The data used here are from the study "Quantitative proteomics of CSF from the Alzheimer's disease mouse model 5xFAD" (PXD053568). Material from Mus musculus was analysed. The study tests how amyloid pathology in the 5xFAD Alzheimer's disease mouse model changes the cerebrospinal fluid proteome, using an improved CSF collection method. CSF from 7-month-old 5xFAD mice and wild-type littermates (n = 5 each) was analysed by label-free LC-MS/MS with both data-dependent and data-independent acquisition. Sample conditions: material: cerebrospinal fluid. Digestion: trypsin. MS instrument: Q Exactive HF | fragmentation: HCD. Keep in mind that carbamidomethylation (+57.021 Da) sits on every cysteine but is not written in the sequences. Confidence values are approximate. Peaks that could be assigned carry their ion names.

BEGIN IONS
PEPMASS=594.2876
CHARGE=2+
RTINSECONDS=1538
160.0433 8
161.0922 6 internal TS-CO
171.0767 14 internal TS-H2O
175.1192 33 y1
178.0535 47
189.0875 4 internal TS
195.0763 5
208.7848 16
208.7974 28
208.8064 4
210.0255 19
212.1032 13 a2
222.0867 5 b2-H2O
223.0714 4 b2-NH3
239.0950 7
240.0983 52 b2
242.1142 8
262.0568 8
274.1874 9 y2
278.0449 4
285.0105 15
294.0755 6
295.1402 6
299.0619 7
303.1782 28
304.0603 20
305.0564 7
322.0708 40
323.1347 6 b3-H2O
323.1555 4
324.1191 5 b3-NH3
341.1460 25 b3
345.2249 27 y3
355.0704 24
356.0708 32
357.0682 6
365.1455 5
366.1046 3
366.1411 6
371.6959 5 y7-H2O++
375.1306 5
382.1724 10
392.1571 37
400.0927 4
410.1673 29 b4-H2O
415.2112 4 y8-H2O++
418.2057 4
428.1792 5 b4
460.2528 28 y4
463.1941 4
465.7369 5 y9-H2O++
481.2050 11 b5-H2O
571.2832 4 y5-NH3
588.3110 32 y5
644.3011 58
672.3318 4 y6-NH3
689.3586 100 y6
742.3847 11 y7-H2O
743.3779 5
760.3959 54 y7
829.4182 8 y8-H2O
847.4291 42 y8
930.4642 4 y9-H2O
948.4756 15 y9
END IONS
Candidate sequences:
  [-17.0265]-QQTSATQDAVR: 0.99
Modifications: cyclisation to pyroglutamate on the N-terminus
Error: +2.4 ppm
Explained intensity: 54%
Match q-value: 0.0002
Species: Mus musculus
Measured neutral mass: 1186.561 Da
Order not fixed by the main ion series: Q1-Q2